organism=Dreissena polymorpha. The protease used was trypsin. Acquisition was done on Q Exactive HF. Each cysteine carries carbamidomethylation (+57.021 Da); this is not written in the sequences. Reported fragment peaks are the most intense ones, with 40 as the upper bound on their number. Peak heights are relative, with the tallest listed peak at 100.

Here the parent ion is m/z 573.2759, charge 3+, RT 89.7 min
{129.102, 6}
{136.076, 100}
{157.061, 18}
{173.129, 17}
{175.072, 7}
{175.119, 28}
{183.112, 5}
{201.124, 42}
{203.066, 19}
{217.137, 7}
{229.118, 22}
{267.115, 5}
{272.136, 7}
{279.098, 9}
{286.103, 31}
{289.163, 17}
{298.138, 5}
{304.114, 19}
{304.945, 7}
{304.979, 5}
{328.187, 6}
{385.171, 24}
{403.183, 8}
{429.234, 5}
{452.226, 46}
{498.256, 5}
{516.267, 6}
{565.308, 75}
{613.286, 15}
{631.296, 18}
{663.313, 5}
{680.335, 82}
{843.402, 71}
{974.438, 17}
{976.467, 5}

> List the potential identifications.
{"SDTVLDIMYDLYNR": "almost certain"}

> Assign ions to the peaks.
175.119 y1, 289.163 y2, 452.226 y3, 565.308 y4, 680.335 y5, 843.402 y6, 974.438 y7, 203.066 b2, 304.114 b3, 403.183 b4, 516.267 b5, 631.296 b6, 272.136 y2-NH3, 663.313 y5-NH3, 286.103 b3-H2O, 385.171 b4-H2O, 498.256 b5-H2O, 613.286 b6-H2O, 175.072 a2, 173.129 internal-TV-CO, 183.112 internal-TV-H2O, 201.124 internal-TV, 229.118 internal-LD, 279.098 internal-YD, 328.187 internal-VLD, 429.234 internal-DTVL, 136.076 Imm-Y

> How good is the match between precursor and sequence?
We calculate m/z 573.2749, so the error is +1.7 ppm.

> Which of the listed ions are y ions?
y1, y2, y3, y4, y5, y6 and y7.

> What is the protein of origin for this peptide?
Piwi (DPMN_150059, A0A9D4J1P3), residues 344 to 357.